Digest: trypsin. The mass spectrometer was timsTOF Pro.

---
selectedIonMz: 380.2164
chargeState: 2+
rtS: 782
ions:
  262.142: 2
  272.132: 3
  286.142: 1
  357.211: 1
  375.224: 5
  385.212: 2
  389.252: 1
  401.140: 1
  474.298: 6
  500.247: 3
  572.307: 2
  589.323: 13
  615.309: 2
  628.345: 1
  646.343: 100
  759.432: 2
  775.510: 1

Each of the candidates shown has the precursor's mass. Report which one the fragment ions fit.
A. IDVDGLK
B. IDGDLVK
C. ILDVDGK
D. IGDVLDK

Best fit: D
Ion matches (b and y): 1 for A, 3 for B, 1 for C and 7 for D.

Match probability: 0.98
Peaks accounted for: 262.142 y2, 286.142 b3, 357.211 y3-H2O, 375.224 y3, 385.212 b4, 474.298 y4, 589.323 y5, 646.343 y6, 759.432 precursor